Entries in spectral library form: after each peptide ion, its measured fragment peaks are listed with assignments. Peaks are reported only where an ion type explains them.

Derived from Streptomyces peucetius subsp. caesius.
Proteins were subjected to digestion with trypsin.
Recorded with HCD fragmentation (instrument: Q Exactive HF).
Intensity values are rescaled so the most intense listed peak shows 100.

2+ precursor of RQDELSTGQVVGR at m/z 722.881
-----
112.087,13 "imm. R-17"
157.109,19 "y1-18"
158.093,17 "y1-17"
175.119,34 "y1"
186.088,8 "GQ internal"
215.113,11 "y2-17"
232.140,9 "y2"
285.164,5 "b2"
314.183,9 "y3-17"
331.212,5 "y3"
400.193,54 "b3"
512.218,6 "b4-17"
529.235,8 "b4"
615.352,4 "y6"
642.322,8 "b5"
713.875,8 "p-18^2+"
714.366,100 "p-17^2+"
716.405,4 "y7"
729.352,6 "b6"
803.434,10 "y8"
830.392,5 "b7"
916.531,17 "y9"
998.460,5 "b9-17"
1015.489,21 "b9"
1045.565,39 "y10"
1086.546,8 "a10"
1114.545,15 "b10"
1143.575,5 "y11-17"
1160.590,13 "y11"
1213.627,5 "b11"
1270.629,8 "b12"
1271.636,13 "y12-17"
1288.650,20 "y12"
-----
Probability correct: 0.99

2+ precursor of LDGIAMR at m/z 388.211
-----
86.097,100 "imm. L/I"
143.118,5 "GI-28 internal"
171.112,2 "GI internal"
175.119,18 "y1"
201.124,17 "a2"
203.085,2 "AM internal"
229.118,12 "b2"
242.151,3 "GIA internal"
286.141,7 "b3"
289.135,4 "y2-17"
306.161,4 "y2"
360.171,5 "y3-17"
377.197,25 "y3"
490.284,3 "y4"
547.302,28 "y5"
662.333,10 "y6"
-----
Probability correct: 0.99

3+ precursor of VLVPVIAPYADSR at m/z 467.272
-----
112.087,4 "imm. R-17"
136.076,17 "imm. Y"
141.103,5 "AP-28 internal"
157.108,4 "y1-18"
157.133,6 "IA-28 internal"
158.092,7 "y1-17"
169.097,4 "AP internal"
169.134,53 "VP-28 internal"
175.119,18 "y1"
185.130,4 "IA internal"
185.165,50 "a2"
197.129,67 "VP internal"
213.160,45 "b2"
233.128,22 "PY-28 internal"
245.124,5 "y2-17"
261.123,10 "PY internal"
262.151,100 "y2"
284.198,4 "VIA internal"
296.197,11 "VPV internal"
310.213,33 "LVP internal"
312.228,10 "b3"
332.163,4 "APY internal"
354.669,18 "y6^2+"
377.178,5 "y3"
409.281,24 "b4"
431.188,3 "y4-17"
447.187,7 "PYAD internal"
448.216,21 "y4"
508.348,10 "b5"
611.279,28 "y5"
690.321,5 "y6-18"
691.303,4 "y6-17"
708.331,62 "y6"
779.375,16 "y7"
892.455,17 "y8"
-----
Probability correct: 0.99

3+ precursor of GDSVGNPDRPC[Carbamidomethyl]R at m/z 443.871
-----
112.087,5 "imm. R-17"
145.061,7 "a2"
155.045,6 "b2-18"
159.113,29 "SV-28 internal"
172.071,4 "GN internal"
173.056,13 "b2"
175.119,14 "y1"
187.106,5 "SV internal"
213.087,3 "PD internal"
242.076,7 "b3-18"
260.088,4 "b3"
294.655,39 "y4^2+"
341.144,4 "b4-18"
392.183,13 "y6-17^2+"
400.696,18 "y6^2+"
432.202,9 "y3"
437.864,2 "p-18^3+"
449.201,4 "y7-17^2+"
457.716,5 "y7^2+"
486.228,100 "y8^2+"
535.762,20 "y9^2+"
571.276,4 "y4-17"
579.279,18 "y10^2+"
588.306,5 "y4"
783.358,8 "y6-17"
-----
Probability correct: 0.99